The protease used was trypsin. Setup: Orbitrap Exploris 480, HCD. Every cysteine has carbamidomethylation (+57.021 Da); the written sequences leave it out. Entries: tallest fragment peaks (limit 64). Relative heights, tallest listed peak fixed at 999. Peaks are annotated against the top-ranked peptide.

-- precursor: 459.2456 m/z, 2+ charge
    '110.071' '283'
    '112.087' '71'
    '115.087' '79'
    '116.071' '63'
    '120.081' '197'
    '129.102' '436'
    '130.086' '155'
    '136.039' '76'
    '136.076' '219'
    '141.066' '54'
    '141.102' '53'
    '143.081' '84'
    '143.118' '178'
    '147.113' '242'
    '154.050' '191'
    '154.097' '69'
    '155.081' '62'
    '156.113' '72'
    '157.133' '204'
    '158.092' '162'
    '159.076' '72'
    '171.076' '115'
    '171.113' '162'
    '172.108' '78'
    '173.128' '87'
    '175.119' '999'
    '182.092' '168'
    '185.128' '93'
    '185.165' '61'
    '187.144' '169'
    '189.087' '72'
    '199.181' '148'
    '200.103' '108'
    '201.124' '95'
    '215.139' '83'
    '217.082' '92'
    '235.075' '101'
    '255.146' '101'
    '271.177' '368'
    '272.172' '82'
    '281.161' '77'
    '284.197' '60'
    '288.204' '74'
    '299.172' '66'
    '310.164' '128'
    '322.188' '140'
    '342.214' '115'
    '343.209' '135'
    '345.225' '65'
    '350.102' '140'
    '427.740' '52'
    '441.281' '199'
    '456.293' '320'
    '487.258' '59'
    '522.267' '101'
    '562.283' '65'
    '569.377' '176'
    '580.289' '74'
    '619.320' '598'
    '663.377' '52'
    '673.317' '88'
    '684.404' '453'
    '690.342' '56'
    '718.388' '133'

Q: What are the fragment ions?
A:
112.087	imm(R-NH3)
120.081	imm(F)
158.092	y1-NH3
172.108	a2
175.119	y1
182.092	b2-H2O
200.103	b2
271.177	a3
281.161	b3-H2O
299.172	b3
310.164	y5^2
322.188	y2
522.267	y4
619.320	y5
718.388	y6

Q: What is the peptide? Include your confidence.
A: QAVPAEFR [98%]

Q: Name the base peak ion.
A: m/z 175.119 = y1; the last residue (R), charge 1+.

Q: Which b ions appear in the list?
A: b2 and b3.

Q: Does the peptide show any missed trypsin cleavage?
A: Zero.